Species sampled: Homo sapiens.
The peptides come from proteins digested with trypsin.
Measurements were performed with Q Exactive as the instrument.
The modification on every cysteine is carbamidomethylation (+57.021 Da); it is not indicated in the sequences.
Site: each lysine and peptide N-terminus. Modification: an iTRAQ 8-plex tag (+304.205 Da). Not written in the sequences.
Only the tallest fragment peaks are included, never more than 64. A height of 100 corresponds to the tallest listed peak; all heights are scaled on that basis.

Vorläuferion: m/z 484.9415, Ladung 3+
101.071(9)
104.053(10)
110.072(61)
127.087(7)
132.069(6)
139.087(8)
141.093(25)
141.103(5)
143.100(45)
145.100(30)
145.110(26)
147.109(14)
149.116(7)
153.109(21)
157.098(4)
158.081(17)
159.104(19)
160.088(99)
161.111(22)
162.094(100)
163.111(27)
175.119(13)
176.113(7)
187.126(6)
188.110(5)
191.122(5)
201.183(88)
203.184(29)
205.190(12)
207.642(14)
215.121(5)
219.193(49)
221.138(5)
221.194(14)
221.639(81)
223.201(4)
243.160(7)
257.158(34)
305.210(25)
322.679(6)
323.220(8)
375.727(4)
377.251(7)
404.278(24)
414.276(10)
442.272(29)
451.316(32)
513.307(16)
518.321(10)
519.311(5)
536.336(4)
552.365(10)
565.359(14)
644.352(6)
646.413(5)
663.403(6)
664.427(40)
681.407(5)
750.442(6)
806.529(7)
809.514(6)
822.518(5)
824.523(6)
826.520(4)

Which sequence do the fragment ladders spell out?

Given a precursor m/z of 484.9415 and a charge of 3+, the neutral mass equals 1451.803 Da.

y ladder (C-terminus first), start = water + proton (19.018):
y1 451.316: +432.298 = K(+304.21)
y2 552.365: +101.049 = T
y3 681.407: +129.042 = E
From the last y ion to the whole peptide (MH+): 771.40 = an unread stretch

With a proton (1.007) as the starting point, the b ladder from the N-terminus reads:
b1 442.272: +441.265 = H with the terminal +304.21
b2 513.307: +71.035 = A
b3 644.352: +131.045 = M

Joining the ladders at b 644.352 and y 681.407: 128.06 = Q

Assigned peptide HAMQETK, theoretical mass 1451.802 Da.

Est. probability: 0.95
Assigned peaks: b1²⁺ at 221.639, imm. H at 110.072, b2²⁺ at 257.158, y1 at 451.316, b1 at 442.272, b2 at 513.307, imm. M at 104.053, a1 at 414.276, y2 at 552.365, imm. Q at 101.071, y3-H2O at 663.403, b3 at 644.352, b3²⁺ at 322.679, y3 at 681.407